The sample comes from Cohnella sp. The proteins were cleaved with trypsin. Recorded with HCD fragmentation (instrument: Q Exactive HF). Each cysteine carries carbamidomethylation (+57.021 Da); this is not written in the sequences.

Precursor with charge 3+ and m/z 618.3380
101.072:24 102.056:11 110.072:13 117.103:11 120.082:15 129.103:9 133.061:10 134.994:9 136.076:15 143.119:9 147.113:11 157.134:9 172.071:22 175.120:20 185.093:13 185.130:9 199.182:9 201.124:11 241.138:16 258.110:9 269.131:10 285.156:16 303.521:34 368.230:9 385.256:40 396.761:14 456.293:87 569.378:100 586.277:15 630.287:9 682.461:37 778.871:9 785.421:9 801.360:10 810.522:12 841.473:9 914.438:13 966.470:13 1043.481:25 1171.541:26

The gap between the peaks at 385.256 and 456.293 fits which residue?
Gap of 71.037 observed, consistent with residue mass 71.037 for alanine (A).

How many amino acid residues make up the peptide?
Length: 16 residues.

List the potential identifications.
NGLSEHYLEQLIAPLR
Posterior probability: 99%
Could also be: -

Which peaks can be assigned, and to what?
y1 175.12, y3 385.26, y4 456.29, y5 569.38, y6 682.46, y7 810.52, y14++ 841.47, b2 172.07, b3 285.16, b7 801.36, b8 914.44, b9 1043.48, b10 1171.54, b10++ 586.28, y3-NH3 368.23, int IA-CO 157.13, int IA 185.13, int LS 201.12, int EQ 258.11, imm. Q 101.07, imm. E 102.06, imm. H 110.07, imm. Y 136.08

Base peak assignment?
The ion y5 accounts for m/z 569.378: the last 5 residues (IAPLR), charge 1+.